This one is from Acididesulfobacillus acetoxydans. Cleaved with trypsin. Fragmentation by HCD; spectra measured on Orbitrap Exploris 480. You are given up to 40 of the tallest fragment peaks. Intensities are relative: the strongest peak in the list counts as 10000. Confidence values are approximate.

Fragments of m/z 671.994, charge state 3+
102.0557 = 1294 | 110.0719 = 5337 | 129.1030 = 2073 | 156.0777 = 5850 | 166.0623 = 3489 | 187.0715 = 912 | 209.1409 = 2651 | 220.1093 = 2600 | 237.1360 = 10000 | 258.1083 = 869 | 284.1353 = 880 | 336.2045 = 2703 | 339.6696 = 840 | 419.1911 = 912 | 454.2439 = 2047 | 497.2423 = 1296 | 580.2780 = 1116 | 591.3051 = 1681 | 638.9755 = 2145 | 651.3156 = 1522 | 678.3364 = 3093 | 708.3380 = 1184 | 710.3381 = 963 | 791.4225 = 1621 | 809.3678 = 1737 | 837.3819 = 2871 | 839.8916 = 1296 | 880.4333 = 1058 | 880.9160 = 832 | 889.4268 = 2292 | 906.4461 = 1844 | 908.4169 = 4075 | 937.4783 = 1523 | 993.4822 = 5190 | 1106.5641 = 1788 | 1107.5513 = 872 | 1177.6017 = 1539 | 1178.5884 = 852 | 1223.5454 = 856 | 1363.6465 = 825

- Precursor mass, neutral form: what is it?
  It comes to 2012.960 Da, via (m/z − 1.00728) × 3.

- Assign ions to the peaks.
  156.08 (y1 +H), 284.14 (y2 +Q), 454.24 (y4 +GI), 591.31 (y5 +H), 678.34 (y6 +S), 339.67 (y6++), 791.42 (y7 +I), 906.45 (y8 +D), 993.48 (y9 +S), 497.24 (y9++), 1106.56 (y10 +L), 1177.60 (y11 +A), 839.89 (y16++), 889.43 (y17++ +V), 638.98 (y18+++ +H), 237.14 (b2 +VH), 336.20 (b3 +V), 580.28 (b5 +DE), 651.32 (b6 +A), 708.34 (b7 +G), 837.38 (b8 +E), 419.19 (b8++), 908.42 (b9 +A), 1223.55 (b12 +LSD), 880.43 (y17-H2O++), 880.92 (y17-NH3++), 209.14 (a2), 187.07 (GE internal), 258.11 (EAG internal), 102.06 (immonium E), 110.07 (immonium H)

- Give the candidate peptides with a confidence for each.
  VHVDEAGEALSDISHGIQH (near certain)